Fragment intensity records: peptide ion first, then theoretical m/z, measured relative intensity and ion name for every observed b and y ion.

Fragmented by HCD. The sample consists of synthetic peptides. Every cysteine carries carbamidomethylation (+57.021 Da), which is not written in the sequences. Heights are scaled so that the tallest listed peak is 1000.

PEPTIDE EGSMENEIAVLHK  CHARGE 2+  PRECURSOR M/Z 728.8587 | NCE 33
147.113=1000 "y1" | 187.071=364 "b2" | 274.103=351 "b3" | 284.172=567 "y2"
397.256=694 "y3" | 496.324=197 "y4" | 567.361=428 "y5" | 655.806=440 "b12++"
680.445=377 "y6" | 809.488=196 "y7" | 923.531=506 "y8" | 1052.573=453 "y9"
1183.614=100 "y10" | 1310.604=123 "b12"

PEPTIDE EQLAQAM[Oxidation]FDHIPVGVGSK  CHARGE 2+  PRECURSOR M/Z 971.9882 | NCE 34
147.113=229 "y1" | 234.145=62 "y2" | 258.108=381 "b2" | 291.166=210 "y3"
371.193=154 "b3" | 390.235=83 "y4" | 442.230=58 "b4" | 447.256=294 "y5"
447.264=294 "y9++" | 546.325=53 "y6" | 641.325=40 "b6" | 643.377=1000 "y7"
756.461=72 "y8" | 786.896=66 "y15++" | 893.520=89 "y9" | 1155.616=44 "y11"
1187.515=83 "b10" | 1300.599=66 "b11" | 1302.651=35 "y12"

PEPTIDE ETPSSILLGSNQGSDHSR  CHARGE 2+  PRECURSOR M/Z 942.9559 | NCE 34
175.119=264 "y1" | 231.098=97 "b2" | 262.151=95 "y2" | 399.210=486 "y3"
514.237=57 "y4" | 579.268=183 "y11++" | 658.290=168 "y6" | 900.392=75 "y8"
987.424=280 "y9" | 1044.445=1000 "y10" | 1157.529=633 "y11" | 1270.613=373 "y12"

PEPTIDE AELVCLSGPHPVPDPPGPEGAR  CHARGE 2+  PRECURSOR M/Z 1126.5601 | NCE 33
175.119=56 "y1" | 201.087=19 "b2" | 303.178=39 "y3" | 314.171=29 "b3"
413.239=23 "b4" | 529.273=10 "y5" | 573.270=14 "b5" | 586.294=36 "y6"
683.347=14 "y7" | 773.386=12 "b7" | 780.400=1000 "y8" | 992.480=31 "y10"
1064.519=81 "b10" | 1188.601=57 "y12" | 1260.641=59 "b12" | 1472.720=355 "b14"
1479.734=15 "y15"

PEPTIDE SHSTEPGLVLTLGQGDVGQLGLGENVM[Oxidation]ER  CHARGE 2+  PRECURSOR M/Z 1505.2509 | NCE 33
175.119=265 "y1" | 225.098=1000 "b2" | 312.130=316 "b3" | 413.178=135 "b4"
451.197=111 "y3" | 542.221=909 "b5" | 664.308=130 "y5" | 696.295=118 "b7"
809.379=349 "b8" | 850.372=258 "y7" | 908.447=535 "b9" | 963.456=96 "y8"
1020.478=255 "y9" | 1021.531=198 "b10" | 1122.579=124 "b11" | 1133.562=169 "y10"
1235.663=172 "b12" | 1318.642=257 "y12" | 1417.710=229 "y13" | 1589.759=119 "y15"
1592.792=80 "b16" | 1774.839=180 "y17" | 1988.971=166 "y19"

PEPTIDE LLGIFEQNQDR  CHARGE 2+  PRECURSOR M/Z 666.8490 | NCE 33
175.119=206 "y1" | 227.175=275 "b2" | 284.197=433 "b3" | 290.146=45 "y2"
397.281=20 "b4" | 418.204=39 "y3" | 468.712=53 "y7++" | 532.247=116 "y4"
660.306=213 "y5" | 673.392=56 "b6" | 789.349=313 "y6" | 936.417=1000 "y7"
1049.501=108 "y8" | 1106.522=862 "y9" | 1219.607=64 "y10"

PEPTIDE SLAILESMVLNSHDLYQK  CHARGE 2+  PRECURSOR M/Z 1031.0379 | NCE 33
147.113=81 "y1" | 201.123=570 "b2" | 272.160=1000 "b3" | 275.171=55 "y2"
385.245=304 "b4" | 438.235=76 "y3" | 551.319=105 "y4" | 803.405=103 "y6"
890.437=141 "y7" | 1004.480=128 "y8" | 1117.564=215 "y9" | 1216.632=169 "y10"
1347.673=83 "y11" | 1434.705=234 "y12" | 1563.747=160 "y13" | 1676.831=98 "y14"

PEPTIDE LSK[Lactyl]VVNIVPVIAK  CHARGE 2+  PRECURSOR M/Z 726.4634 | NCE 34
147.113=88 "y1" | 201.123=55 "b2" | 218.150=148 "y2" | 331.234=160 "y3"
357.213=12 "b6++" | 401.239=333 "b3" | 427.279=23 "y8++" | 430.302=14 "y4"
500.308=133 "b4" | 526.347=9 "y10++" | 527.355=1000 "y5" | 599.376=25 "b5"
617.892=10 "b11++" | 626.424=235 "y6" | 713.419=42 "b6" | 739.508=112 "y7"
826.503=34 "b7" | 853.551=342 "y8" | 925.572=17 "b8" | 952.619=521 "y9"
1051.687=264 "y10" | 1251.803=31 "y11" | 1338.836=11 "y12"

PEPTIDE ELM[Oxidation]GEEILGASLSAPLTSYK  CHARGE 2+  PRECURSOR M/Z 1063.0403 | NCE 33
147.113=63 "y1" | 243.134=72 "b2" | 310.176=68 "y2" | 390.169=100 "b3"
397.208=140 "y3" | 447.191=63 "b4" | 498.256=213 "y4" | 576.233=153 "b5"
611.340=24 "y5" | 705.276=154 "b6" | 708.393=1000 "y6" | 779.430=217 "y7"
818.360=84 "b7" | 866.462=275 "y8" | 868.459=34 "y17++" | 931.444=26 "b8"
979.546=124 "y9" | 988.466=12 "b9" | 1059.503=21 "b10" | 1066.578=238 "y10"
1137.615=134 "y11" | 1194.636=619 "y12" | 1307.721=343 "y13" | 1346.651=13 "b13"
1420.805=102 "y14" | 1549.847=62 "y15" | 1735.911=44 "y17"

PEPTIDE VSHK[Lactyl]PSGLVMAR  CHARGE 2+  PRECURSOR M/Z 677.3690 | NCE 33
175.119=68 "y1" | 187.108=8 "b2" | 324.167=157 "b3" | 377.197=7 "y3"
476.265=7 "y4" | 515.789=33 "y9++" | 524.283=115 "b4" | 584.319=72 "y10++"
621.336=16 "b5" | 627.835=40 "y11++" | 646.370=18 "y6" | 733.403=27 "y7"
830.455=1000 "y8" | 1030.571=192 "y9" | 1167.630=16 "y10"

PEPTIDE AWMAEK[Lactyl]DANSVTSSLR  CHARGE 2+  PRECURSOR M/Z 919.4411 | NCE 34
175.119=371 "y1" | 258.124=1000 "b2" | 288.203=89 "y2" | 375.235=97 "y3"
389.164=221 "b3" | 460.201=83 "b4" | 462.267=127 "y4" | 563.315=323 "y5"
662.383=121 "y6" | 749.415=213 "y7" | 863.458=362 "y8" | 934.495=529 "y9"
1049.522=920 "y10" | 1249.638=562 "y11" | 1378.681=450 "y12" | 1449.718=561 "y13"
1580.758=226 "y14"